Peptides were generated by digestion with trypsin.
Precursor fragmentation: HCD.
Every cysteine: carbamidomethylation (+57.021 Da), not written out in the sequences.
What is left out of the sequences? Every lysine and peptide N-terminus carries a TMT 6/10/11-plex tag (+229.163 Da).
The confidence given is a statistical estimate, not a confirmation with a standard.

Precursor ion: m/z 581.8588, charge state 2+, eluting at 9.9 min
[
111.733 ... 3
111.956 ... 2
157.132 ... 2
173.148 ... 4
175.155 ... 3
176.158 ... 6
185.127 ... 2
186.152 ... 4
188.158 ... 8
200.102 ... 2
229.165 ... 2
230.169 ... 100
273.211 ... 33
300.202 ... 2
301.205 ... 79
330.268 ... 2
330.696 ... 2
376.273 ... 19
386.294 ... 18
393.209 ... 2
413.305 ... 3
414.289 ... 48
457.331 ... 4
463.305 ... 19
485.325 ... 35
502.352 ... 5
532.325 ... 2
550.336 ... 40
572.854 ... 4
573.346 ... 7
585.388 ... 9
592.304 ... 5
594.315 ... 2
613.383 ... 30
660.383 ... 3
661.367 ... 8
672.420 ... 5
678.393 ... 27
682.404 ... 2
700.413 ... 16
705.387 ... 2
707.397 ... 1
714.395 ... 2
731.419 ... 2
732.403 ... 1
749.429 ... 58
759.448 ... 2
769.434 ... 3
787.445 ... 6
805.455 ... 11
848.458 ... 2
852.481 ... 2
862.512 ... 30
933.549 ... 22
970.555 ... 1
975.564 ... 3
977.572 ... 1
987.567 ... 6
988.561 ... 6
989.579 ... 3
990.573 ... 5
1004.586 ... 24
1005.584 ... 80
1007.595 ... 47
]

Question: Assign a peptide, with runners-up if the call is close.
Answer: AIAQSSK (almost certain, 99%)

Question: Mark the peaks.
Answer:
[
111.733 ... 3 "unassigned"
111.956 ... 2 "unassigned"
157.132 ... 2 "int IA-28"
173.148 ... 4 "unassigned"
175.155 ... 3 "unassigned"
176.158 ... 6 "unassigned"
185.127 ... 2 "int IA"
186.152 ... 4 "unassigned"
188.158 ... 8 "unassigned"
200.102 ... 2 "int AQ"
229.165 ... 2 "unassigned"
230.169 ... 100 "whole tag"
273.211 ... 33 "a1"
300.202 ... 2 "unassigned"
301.205 ... 79 "b1"
330.268 ... 2 "unassigned"
330.696 ... 2 "y4-18^2"
376.273 ... 19 "y1"
386.294 ... 18 "a2"
393.209 ... 2 "unassigned"
413.305 ... 3 "unassigned"
414.289 ... 48 "b2"
457.331 ... 4 "a3"
463.305 ... 19 "y2"
485.325 ... 35 "b3"
502.352 ... 5 "unassigned"
532.325 ... 2 "y3-18"
550.336 ... 40 "y3"
572.854 ... 4 "precursor-18^2"
573.346 ... 7 "precursor-17^2"
585.388 ... 9 "a4"
592.304 ... 5 "unassigned"
594.315 ... 2 "unassigned"
613.383 ... 30 "b4"
660.383 ... 3 "y4-18"
661.367 ... 8 "y4-17"
672.420 ... 5 "a5"
678.393 ... 27 "y4"
682.404 ... 2 "b5-18"
700.413 ... 16 "b5"
705.387 ... 2 "unassigned"
707.397 ... 1 "unassigned"
714.395 ... 2 "unassigned"
731.419 ... 2 "y5-18"
732.403 ... 1 "y5-17"
749.429 ... 58 "y5"
759.448 ... 2 "a6"
769.434 ... 3 "b6-18"
787.445 ... 6 "b6"
805.455 ... 11 "unassigned"
848.458 ... 2 "unassigned"
852.481 ... 2 "unassigned"
862.512 ... 30 "y6"
933.549 ... 22 "unassigned"
970.555 ... 1 "unassigned"
975.564 ... 3 "unassigned"
977.572 ... 1 "unassigned"
987.567 ... 6 "unassigned"
988.561 ... 6 "unassigned"
989.579 ... 3 "unassigned"
990.573 ... 5 "unassigned"
1004.586 ... 24 "unassigned"
1005.584 ... 80 "unassigned"
1007.595 ... 47 "unassigned"
]

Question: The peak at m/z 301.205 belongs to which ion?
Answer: The ion observed at m/z 301.205 is b1. It represents the first residue (A), charge 1+.

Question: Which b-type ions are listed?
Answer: b1, b2, b3, b4, b5 and b6.

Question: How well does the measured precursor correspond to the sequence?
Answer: theoretical_mz=581.8634; error=-8.0 ppm.